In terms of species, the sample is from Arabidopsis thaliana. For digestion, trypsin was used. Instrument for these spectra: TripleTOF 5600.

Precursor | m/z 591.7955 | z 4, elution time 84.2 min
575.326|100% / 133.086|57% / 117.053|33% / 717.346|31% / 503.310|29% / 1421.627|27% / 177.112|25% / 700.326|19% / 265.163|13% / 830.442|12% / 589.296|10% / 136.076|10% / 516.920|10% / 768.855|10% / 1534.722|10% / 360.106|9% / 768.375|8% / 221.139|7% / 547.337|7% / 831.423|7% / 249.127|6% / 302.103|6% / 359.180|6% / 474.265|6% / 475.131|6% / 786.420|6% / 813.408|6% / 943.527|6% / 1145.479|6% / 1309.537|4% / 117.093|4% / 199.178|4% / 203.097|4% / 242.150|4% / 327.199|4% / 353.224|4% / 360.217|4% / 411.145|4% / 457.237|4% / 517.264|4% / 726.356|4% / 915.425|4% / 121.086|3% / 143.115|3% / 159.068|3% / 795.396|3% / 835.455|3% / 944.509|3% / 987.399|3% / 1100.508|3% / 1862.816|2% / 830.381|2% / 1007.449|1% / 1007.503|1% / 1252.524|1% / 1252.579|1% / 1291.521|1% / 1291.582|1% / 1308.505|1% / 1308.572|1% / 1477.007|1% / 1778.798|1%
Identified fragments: y6 (717.346); b12 (1421.627); y6-NH3 (700.326); y7 (830.442); y5 (589.296); Imm-Y (136.076); b13 (1534.722); internal-DED (360.106); b7-H2O (768.375); y6(2+) (359.180); y4 (474.265); internal-DEDD (475.131); y7-NH3 (813.408); y8 (943.527); b10 (1145.479); y4-NH3 (457.237); b8 (915.425); b19-H2O(2+) (1100.508); b11-NH3 (1291.521); b11 (1308.572)
Peptide matches:
#1 KKDEGLDEDDYLLLQDNNVK [highly likely]
Elemental formula: C101H162N26O39
Calculated monoisotopic mass: 2363.1492 Da
Precursor mass error: +1.5 ppm
Intensity explained: 32%
Cleavages seen: 8 of 19
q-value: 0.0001
Neutral mass: 2363.153 Da
Residues whose order the peaks leave open: K1-E8, N17-K20